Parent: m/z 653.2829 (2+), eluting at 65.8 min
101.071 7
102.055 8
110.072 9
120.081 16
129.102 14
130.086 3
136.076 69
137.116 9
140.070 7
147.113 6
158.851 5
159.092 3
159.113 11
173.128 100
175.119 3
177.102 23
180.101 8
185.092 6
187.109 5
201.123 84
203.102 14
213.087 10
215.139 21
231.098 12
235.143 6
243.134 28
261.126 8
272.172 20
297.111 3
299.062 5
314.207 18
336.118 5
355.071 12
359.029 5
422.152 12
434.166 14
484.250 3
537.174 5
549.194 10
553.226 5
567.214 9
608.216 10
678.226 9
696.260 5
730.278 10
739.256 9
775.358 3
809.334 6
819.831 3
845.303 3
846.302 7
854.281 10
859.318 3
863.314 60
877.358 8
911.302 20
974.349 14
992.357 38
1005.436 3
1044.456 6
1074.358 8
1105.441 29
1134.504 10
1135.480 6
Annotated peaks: y2 +YN(deam) = 297.111, y3 +H = 434.166, y4 +D = 549.194, y7 +GQE = 863.314, y8 +E = 992.357, y9 +L = 1105.441, y9 2+ = 553.226, b2 +SL = 201.123, b3 +L = 314.207, y7-H2O = 845.303, y8-H2O = 974.349, a2 = 173.128, internal LE-CO = 215.139, internal LE = 243.134, Q immonium = 101.071, E immonium = 102.055, H immonium = 110.072, Y immonium = 136.076
Proposed peptide: SLLEGQEDHYN(deam) (confidence 0.99)
Chemical formula: C55H80N14O23
Error: -0.6 ppm
Bond coverage: 6 of 10
Organism: Homo sapiens
Precursor neutral mass: 1304.551 Da
Order not shown by the fragments: S1-L2, G5-E7, Y10-N11

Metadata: Organism(s): Homo sapiens. The spectra were recorded with HCD fragmentation.